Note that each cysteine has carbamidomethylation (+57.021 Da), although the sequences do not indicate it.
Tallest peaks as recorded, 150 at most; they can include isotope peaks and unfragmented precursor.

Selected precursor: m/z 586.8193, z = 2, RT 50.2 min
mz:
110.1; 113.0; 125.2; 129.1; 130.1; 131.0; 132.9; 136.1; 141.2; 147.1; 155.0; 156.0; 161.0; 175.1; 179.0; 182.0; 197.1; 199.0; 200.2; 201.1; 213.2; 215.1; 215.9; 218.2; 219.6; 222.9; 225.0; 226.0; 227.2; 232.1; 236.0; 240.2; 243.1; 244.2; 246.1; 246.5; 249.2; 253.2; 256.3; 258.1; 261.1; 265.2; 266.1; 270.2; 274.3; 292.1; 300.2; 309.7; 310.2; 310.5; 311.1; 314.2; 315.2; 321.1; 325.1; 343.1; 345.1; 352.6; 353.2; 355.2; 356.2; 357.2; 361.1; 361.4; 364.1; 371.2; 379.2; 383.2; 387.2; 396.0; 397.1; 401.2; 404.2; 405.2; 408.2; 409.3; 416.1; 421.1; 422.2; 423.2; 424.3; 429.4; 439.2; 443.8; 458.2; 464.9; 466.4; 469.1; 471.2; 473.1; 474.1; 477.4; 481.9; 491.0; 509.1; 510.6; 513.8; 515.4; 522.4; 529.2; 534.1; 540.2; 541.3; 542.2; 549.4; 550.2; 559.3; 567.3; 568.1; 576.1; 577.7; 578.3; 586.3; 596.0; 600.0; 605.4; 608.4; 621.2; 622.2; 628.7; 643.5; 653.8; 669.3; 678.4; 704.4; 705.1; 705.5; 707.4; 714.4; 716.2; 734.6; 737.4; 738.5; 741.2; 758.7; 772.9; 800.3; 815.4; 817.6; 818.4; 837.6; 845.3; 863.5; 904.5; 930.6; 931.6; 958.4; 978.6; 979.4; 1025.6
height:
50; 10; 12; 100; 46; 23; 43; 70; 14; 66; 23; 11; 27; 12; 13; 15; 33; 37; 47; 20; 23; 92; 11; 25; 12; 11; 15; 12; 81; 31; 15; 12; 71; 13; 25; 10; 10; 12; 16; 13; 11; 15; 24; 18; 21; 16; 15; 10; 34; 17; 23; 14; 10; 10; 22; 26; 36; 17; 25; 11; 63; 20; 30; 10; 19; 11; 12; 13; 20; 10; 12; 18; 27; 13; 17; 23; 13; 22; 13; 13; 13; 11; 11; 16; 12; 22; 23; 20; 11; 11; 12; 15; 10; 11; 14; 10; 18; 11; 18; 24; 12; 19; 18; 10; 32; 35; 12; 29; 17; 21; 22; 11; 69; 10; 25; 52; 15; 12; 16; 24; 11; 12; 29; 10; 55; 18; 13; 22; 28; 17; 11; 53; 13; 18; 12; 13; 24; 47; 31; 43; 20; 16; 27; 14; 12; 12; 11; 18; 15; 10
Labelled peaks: 147.1 [y1], 310.2 [y2], 439.2 [y3], 567.3 [y4], 704.4 [y5], 817.6 [y6], 930.6 [y7], 243.1 [b2], 356.2 [b3], 863.5 [b7], 129.1 [y1-H2O], 215.1 [a2], 110.1 [immonium H], 136.1 [immonium Y], 357.2 [b3 M+1]
Top hit: ELIIHQEYK
Confidence: 99%
Competing matches: none close
Mods: none; Chemical formula: C54H85N13O16; Precursor mass error: +0.3 ppm; Explained intensity: 22%; Backbone bonds with an ion: 7 of 8; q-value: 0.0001; Protein match: Plasma kallikrein (Klkb1, P26262); Location: 468-476; Order taken from the database: E1-L2

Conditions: The sample is from Mus musculus. Enzymatic digestion was performed using trypsin. Low-resolution MS/MS; allow 0.5 m/z on fragment masses.